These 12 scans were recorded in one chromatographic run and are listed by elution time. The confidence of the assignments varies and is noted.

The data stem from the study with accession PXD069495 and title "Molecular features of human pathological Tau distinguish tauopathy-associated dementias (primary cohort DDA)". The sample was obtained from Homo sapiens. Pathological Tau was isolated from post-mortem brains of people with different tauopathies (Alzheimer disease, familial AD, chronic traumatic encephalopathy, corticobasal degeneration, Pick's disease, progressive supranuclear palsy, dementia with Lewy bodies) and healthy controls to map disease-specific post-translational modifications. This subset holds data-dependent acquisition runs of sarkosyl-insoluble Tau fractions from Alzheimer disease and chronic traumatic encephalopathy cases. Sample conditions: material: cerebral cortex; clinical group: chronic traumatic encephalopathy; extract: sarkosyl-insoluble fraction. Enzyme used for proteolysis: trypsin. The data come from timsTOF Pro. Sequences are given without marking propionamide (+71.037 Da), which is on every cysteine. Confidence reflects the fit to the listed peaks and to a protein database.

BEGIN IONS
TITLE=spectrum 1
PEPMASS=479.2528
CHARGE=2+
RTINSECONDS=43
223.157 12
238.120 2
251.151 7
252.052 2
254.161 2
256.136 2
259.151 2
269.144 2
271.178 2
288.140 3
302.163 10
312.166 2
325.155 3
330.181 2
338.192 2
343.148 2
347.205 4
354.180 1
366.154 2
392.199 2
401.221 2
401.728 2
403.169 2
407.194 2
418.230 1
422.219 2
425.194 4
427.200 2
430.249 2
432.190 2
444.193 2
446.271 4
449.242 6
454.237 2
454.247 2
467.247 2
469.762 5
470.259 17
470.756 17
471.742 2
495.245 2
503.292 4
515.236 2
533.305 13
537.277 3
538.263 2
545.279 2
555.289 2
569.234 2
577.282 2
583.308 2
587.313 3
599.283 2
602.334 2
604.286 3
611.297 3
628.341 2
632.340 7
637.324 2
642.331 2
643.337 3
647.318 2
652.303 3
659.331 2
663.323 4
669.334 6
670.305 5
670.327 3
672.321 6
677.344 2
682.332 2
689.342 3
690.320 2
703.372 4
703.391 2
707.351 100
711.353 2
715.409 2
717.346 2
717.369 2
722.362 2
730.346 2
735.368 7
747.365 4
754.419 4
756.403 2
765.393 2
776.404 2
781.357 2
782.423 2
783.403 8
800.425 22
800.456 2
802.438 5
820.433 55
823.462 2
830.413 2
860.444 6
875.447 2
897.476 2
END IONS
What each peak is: 347.205 -> y3; 446.271 -> y4; 533.305 -> y5; 707.351 -> y6; 354.180 -> y6^2; 820.433 -> y7; 251.151 -> b2; 425.194 -> b3; 611.297 -> b5; 682.332 -> b6; 392.199 -> b7^2; 330.181 -> y3-17; 689.342 -> y6-18; 690.320 -> y6-17; 223.157 -> a2; 288.140 -> internal-LC; 432.190 -> internal-CSVA
Rank 1: HLCSVATR [0.99]

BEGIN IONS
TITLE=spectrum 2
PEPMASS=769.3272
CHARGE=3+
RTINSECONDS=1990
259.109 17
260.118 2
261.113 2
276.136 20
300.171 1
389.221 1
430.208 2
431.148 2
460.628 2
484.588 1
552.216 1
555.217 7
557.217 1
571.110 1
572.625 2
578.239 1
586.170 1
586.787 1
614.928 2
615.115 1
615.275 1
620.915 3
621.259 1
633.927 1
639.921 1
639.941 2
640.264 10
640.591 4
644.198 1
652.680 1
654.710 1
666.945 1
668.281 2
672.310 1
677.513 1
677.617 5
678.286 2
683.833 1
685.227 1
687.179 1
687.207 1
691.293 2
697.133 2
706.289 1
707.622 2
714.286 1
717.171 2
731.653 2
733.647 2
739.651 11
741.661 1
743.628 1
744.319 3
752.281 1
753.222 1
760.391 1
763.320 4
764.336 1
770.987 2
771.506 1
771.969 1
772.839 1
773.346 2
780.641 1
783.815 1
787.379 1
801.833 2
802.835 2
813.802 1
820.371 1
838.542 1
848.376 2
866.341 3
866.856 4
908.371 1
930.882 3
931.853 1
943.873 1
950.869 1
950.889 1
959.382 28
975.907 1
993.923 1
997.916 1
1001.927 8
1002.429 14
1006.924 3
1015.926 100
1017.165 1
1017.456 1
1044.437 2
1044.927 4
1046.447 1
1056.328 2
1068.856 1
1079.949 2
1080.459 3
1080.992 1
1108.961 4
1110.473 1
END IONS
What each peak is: 276.136 -> y2; 389.221 -> y3; 555.217 -> b5; 848.376 -> b7; 744.319 -> b13^2; 801.833 -> b14^2; 866.341 -> b15^2; 930.882 -> b16^2; 959.382 -> b17^2; 1015.926 -> b18^2; 1108.961 -> b19^2; 1044.437 -> y9-18; 678.286 -> b12-17^2; 950.869 -> b17-17^2; 1006.924 -> b18-18^2; 763.320 -> precursor-18^3; 300.171 -> internal-IW
Rank 1: SQHSN[Deamidated]HRPSPDQDDEEGIWA [0.60]; SQHSNHR[Deamidated]PSPDQDDEEGIWA [0.20]; SQ[Deamidated]HSNHRPSPDQDDEEGIWA [0.10]

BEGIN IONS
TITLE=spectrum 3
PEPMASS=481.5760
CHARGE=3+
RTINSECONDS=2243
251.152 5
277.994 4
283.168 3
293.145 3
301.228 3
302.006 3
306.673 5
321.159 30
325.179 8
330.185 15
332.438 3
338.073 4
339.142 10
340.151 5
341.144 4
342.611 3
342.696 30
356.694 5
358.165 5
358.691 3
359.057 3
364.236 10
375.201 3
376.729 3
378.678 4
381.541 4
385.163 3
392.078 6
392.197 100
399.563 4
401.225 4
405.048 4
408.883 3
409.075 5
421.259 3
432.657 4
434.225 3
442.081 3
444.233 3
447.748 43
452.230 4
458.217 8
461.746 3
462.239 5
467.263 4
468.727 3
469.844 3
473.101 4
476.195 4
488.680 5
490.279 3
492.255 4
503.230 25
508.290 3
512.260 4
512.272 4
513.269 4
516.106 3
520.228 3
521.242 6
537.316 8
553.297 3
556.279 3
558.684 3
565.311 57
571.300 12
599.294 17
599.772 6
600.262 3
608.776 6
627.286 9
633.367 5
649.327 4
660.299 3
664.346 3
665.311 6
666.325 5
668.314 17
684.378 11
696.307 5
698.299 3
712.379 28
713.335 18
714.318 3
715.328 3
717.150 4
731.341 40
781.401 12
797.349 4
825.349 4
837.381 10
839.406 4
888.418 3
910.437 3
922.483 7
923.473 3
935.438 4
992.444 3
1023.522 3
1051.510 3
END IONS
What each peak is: 321.159 -> y2; 392.197 -> y3; 521.242 -> y4; 731.341 -> y6; 935.438 -> y8; 992.444 -> y9; 608.776 -> y11^2; 364.236 -> b3; 508.290 -> b5; 565.311 -> b6; 712.379 -> b7; 356.694 -> b7^2; 922.483 -> b9; 461.746 -> b9^2; 503.230 -> y4-18; 713.335 -> y6-18; 714.318 -> y6-17; 599.772 -> y11-18^2; 600.262 -> y11-17^2; 490.279 -> b5-18; 537.316 -> a6; 251.152 -> internal-IH; 339.142 -> internal-HSGG; 340.151 -> internal-N[Ammonia-loss]LE
Rank 1: IIHSGGFN[Ammonia-loss]LEACK [0.70]

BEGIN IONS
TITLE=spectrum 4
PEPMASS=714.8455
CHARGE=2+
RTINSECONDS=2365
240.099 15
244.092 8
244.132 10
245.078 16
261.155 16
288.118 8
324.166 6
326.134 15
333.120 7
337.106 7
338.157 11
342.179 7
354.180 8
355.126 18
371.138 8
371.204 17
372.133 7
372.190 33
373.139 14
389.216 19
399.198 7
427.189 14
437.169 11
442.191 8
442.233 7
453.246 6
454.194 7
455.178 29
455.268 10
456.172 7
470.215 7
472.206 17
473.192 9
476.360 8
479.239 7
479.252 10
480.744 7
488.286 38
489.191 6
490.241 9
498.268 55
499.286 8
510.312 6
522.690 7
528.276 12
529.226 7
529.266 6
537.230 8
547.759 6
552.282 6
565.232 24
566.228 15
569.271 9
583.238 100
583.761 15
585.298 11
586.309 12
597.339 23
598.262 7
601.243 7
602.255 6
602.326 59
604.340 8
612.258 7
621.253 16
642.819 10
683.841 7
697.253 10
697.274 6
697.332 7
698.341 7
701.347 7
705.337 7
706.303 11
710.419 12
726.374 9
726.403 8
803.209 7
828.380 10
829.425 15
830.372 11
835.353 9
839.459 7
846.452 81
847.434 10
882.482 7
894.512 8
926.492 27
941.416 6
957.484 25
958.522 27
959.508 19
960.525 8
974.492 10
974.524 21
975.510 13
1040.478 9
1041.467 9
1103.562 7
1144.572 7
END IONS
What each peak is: 261.155 -> y2; 389.216 -> y3; 488.286 -> y4; 602.326 -> y5; 846.452 -> y7; 974.524 -> y8; 1103.562 -> y9; 552.282 -> y9^2; 326.134 -> b3; 455.178 -> b4; 583.238 -> b5; 941.416 -> b8; 1040.478 -> b9; 244.132 -> y2-17; 371.204 -> y3-18; 372.190 -> y3-17; 585.298 -> y5-17; 829.425 -> y7-17; 957.484 -> y8-17; 479.239 -> y8-17^2; 437.169 -> b4-18; 565.232 -> b5-18; 697.253 -> b6-17; 245.078 -> internal-DE; 342.179 -> internal-NVQ; 355.126 -> internal-DEQ-18; 373.139 -> internal-DEQ; 472.206 -> internal-VDEQ
Rank 1: [Glu->pyro-Glu]-EVDEQMLNVQNK [0.75]

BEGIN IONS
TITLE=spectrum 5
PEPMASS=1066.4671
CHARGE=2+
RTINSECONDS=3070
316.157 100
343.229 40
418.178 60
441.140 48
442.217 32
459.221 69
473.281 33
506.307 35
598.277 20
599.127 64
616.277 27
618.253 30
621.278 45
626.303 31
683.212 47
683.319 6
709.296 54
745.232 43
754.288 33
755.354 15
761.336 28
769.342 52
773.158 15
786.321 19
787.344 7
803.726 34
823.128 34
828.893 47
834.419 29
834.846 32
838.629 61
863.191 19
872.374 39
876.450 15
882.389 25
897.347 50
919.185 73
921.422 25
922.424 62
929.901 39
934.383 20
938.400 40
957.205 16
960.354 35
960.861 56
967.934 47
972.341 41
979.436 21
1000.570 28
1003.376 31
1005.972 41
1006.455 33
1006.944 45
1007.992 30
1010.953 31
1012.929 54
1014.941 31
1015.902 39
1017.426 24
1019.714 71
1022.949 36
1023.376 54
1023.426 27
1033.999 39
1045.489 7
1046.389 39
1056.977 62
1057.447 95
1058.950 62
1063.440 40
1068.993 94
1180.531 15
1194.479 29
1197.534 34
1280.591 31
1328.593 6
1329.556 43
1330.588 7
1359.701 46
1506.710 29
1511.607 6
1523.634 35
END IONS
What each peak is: 834.419 -> y7; 921.422 -> y8; 1197.534 -> y10; 1328.593 -> y11; 459.221 -> b5; 934.383 -> b9; 1063.440 -> b10; 616.277 -> y5-18; 1180.531 -> y10-17; 786.321 -> b8-17; 1046.389 -> b10-17; 1056.977 -> precursor-18^2; 1057.447 -> precursor-17^2; 922.424 -> y8+i
Rank 1: SVASNQSEMEFSSLQDM[Oxidation]PK at M+1 [0.35]

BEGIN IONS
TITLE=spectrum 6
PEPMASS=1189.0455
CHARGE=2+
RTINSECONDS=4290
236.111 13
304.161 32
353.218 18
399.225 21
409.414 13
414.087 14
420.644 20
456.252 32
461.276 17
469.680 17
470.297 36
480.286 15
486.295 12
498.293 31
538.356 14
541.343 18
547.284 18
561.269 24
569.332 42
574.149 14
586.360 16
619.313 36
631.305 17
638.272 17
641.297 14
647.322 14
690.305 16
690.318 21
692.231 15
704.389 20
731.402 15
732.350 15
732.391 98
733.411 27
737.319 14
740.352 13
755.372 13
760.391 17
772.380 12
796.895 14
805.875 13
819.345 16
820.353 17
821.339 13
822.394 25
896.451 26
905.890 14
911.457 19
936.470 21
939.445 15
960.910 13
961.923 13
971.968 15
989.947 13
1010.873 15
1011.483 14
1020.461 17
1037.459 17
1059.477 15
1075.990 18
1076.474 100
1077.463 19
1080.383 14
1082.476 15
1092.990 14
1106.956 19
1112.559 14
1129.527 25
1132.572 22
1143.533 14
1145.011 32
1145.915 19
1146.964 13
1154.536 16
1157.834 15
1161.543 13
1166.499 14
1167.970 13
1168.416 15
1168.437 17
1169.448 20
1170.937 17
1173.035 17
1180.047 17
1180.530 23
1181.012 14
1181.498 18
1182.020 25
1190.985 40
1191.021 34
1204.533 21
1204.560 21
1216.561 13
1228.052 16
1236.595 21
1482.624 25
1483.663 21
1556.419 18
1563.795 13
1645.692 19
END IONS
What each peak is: 304.161 -> y2; 561.269 -> y4; 690.305 -> y5; 819.345 -> y6; 1076.474 -> y9; 1204.533 -> y10; 1482.624 -> y12; 1645.692 -> y13; 989.947 -> y16^2; 399.225 -> b4; 498.293 -> b5; 569.332 -> b6; 732.391 -> b7; 1059.477 -> y9-17; 480.286 -> b5-18; 470.297 -> a5; 1180.047 -> precursor-18^2; 1180.530 -> precursor-17^2; 820.353 -> y6+i
Rank 1: LLGDVAYYDYQGSLEEQEER [0.99]

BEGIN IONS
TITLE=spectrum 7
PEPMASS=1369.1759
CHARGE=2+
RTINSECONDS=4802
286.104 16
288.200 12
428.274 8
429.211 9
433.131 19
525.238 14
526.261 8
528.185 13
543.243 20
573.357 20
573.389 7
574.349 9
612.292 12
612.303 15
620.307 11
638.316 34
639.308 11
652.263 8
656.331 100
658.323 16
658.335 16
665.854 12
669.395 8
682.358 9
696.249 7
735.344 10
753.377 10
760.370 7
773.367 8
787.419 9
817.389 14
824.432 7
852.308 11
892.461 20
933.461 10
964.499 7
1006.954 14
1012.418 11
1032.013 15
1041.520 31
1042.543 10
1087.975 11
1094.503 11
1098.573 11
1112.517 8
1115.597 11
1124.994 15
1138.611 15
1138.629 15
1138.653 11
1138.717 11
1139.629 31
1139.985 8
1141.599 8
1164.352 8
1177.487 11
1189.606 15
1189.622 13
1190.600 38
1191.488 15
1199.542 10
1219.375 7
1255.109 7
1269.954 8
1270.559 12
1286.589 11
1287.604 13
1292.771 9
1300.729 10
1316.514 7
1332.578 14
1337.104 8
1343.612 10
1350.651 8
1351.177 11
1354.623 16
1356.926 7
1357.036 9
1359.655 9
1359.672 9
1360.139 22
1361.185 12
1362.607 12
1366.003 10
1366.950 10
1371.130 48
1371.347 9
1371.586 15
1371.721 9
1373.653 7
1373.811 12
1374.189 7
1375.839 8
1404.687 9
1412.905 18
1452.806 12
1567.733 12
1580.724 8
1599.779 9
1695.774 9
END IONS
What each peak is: 1042.543 -> y8; 1139.629 -> y9; 1041.520 -> y20^2; 543.243 -> b6; 656.331 -> b7; 753.377 -> b8; 1112.517 -> b12; 1199.542 -> b13; 1286.589 -> b14; 1343.612 -> b15; 1695.774 -> b19; 525.238 -> b6-18; 638.316 -> b7-18; 1094.503 -> b12-18; 1580.724 -> b18-18; 1360.139 -> precursor-18^2; 429.211 -> internal-EIW
Rank 1: AGTEPSLPQGSSSSGPSAPPEEIWVLR[Deamidated] [0.35]; AGTEPSLPQGSSSSGPSAPPEEIWVLR at M+1 [0.05]

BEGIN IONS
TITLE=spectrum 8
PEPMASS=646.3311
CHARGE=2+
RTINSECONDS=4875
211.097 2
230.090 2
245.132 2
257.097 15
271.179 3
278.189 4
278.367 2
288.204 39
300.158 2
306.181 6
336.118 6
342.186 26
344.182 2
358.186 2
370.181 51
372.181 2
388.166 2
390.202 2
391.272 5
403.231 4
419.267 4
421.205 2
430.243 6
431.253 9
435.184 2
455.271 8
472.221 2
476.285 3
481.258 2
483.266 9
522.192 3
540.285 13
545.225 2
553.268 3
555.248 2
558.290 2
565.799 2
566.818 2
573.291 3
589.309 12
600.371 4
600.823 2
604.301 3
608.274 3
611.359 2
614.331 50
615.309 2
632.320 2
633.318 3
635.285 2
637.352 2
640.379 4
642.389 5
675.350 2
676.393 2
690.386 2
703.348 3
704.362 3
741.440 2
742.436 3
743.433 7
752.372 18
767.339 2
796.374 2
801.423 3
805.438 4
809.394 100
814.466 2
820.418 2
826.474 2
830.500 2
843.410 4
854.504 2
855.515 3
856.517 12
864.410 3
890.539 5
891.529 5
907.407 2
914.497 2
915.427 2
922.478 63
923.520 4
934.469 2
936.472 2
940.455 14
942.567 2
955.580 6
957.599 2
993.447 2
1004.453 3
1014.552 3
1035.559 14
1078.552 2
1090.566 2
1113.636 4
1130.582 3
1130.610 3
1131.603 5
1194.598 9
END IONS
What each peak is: 288.204 -> y2; 403.231 -> y3; 589.309 -> y4; 752.372 -> y5; 809.394 -> y6; 922.478 -> y7; 1035.559 -> y8; 257.097 -> b2; 370.181 -> b3; 483.266 -> b4; 540.285 -> b5; 703.348 -> b6; 1004.453 -> b8; 271.179 -> y2-17; 342.186 -> a3; 455.271 -> a4; 675.350 -> a6; 245.132 -> internal-MI
Rank 1: [Formyl]-PMILGYWDIR [0.70]

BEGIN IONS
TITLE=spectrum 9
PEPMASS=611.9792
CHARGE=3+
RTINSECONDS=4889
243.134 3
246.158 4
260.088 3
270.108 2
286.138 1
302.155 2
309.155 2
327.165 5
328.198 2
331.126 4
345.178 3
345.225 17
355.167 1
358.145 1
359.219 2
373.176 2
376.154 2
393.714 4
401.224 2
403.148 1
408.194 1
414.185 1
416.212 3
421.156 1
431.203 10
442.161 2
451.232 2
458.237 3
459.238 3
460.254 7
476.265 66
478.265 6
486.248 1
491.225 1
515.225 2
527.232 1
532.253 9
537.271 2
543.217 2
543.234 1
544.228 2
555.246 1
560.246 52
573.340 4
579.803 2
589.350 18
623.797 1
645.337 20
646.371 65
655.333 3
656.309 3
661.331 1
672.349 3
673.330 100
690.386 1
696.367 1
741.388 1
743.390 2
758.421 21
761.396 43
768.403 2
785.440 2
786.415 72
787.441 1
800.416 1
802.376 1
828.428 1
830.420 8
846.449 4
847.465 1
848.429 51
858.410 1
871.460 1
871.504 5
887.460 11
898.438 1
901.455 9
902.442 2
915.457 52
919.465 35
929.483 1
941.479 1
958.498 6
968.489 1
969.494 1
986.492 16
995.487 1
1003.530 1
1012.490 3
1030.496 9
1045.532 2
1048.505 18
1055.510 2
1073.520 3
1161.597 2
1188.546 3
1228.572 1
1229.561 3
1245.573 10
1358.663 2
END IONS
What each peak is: 673.330 -> y5; 786.415 -> y6; 393.714 -> y6^2; 915.457 -> y7; 458.237 -> y7^2; 1245.573 -> y10; 800.416 -> y13^2; 589.350 -> b5; 919.465 -> b8; 1048.505 -> b9; 1161.597 -> b10; 830.420 -> b14^2; 655.333 -> y5-18; 656.309 -> y5-17; 768.403 -> y6-18; 898.438 -> y7-17; 1228.572 -> y10-17; 901.455 -> b8-18; 902.442 -> b8-17; 451.232 -> b8-18^2; 1030.496 -> b9-18; 243.134 -> internal-EL; 331.126 -> internal-NS[Formyl]T
Rank 1: FSVRVNS[Formyl]TELFHVDR [0.25]; FSVRVNST[Formyl]ELFHVDR [0.10]

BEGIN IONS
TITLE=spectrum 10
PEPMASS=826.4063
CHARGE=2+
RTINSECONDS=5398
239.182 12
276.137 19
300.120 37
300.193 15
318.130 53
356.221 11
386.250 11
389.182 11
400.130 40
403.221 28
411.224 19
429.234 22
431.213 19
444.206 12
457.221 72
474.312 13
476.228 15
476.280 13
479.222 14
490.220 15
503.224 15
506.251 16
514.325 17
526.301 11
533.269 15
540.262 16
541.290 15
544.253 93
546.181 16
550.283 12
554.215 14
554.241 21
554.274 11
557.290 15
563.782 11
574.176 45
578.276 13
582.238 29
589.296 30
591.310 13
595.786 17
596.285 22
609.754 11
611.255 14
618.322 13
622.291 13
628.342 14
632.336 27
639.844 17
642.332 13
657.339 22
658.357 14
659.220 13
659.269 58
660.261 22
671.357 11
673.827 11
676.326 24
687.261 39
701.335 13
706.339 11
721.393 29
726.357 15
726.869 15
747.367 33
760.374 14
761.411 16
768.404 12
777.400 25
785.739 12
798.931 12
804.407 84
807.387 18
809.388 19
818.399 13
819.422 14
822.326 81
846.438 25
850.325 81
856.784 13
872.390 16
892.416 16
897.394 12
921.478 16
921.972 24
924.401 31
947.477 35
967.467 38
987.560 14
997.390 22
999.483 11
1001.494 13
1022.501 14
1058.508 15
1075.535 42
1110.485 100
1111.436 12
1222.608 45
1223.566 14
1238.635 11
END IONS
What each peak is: 476.280 -> y4; 591.310 -> y5; 777.400 -> y6; 892.416 -> y7; 1110.485 -> y8; 1223.566 -> y9; 726.357 -> y11^2; 300.193 -> b3; 429.234 -> b4; 760.374 -> b6; 411.224 -> b4-18
Rank 1: LSVEIW[Dioxidation]DWDLTSR [0.25]; LSVEIWDW[Dioxidation]DLTSR [0.10]

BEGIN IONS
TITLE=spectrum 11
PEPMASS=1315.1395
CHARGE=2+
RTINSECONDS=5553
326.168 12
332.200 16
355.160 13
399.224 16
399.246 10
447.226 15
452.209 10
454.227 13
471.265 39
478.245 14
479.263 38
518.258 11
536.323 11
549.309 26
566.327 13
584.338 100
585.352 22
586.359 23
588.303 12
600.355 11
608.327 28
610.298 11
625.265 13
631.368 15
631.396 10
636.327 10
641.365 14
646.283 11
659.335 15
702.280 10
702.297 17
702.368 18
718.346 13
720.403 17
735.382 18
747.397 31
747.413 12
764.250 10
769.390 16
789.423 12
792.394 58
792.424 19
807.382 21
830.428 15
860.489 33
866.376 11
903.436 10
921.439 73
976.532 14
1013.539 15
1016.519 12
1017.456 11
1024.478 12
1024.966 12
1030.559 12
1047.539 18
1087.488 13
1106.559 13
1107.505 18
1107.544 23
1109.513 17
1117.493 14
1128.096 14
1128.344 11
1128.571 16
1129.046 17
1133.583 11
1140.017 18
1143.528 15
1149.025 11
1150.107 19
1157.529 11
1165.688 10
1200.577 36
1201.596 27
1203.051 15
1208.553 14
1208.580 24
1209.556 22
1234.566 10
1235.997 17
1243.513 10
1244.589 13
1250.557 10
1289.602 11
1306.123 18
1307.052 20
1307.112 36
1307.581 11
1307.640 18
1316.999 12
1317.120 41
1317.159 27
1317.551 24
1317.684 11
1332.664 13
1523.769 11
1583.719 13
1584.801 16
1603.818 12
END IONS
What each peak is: none made
Rank 1: not identified

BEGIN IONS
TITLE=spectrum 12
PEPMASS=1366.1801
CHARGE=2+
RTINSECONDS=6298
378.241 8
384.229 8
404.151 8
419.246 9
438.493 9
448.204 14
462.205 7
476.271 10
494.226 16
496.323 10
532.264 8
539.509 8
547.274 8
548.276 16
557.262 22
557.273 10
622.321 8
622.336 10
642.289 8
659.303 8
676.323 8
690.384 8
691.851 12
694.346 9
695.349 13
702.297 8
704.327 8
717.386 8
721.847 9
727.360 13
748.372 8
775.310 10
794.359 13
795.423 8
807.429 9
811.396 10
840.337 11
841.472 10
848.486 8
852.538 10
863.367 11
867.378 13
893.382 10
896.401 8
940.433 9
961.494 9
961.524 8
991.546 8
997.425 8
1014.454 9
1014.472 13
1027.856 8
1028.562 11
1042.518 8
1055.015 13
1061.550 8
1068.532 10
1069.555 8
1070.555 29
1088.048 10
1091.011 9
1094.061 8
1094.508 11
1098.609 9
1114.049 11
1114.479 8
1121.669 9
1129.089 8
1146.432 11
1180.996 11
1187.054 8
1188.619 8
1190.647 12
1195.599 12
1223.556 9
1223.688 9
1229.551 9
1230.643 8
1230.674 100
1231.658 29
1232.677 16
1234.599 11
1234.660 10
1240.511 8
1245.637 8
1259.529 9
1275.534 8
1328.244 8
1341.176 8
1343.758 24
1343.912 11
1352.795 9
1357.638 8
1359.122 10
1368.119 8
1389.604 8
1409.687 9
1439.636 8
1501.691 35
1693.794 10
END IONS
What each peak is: 448.204 -> y4; 547.274 -> y5; 694.346 -> y6; 807.429 -> y7; 1230.674 -> y11; 1343.758 -> y12; 1088.048 -> y18^2; 557.262 -> b5; 704.327 -> b6; 867.378 -> b7; 1014.454 -> b8; 1275.534 -> b10; 1501.691 -> b12; 676.323 -> y6-18; 1129.089 -> y19-17^2; 997.425 -> b8-17; 557.273 -> internal-VFYF
Rank 1: N[Deamidated]NIDVFYFSCLIPLNVLFVEDGK [0.50]; NN[Deamidated]IDVFYFSCLIPLNVLFVEDGK [0.45]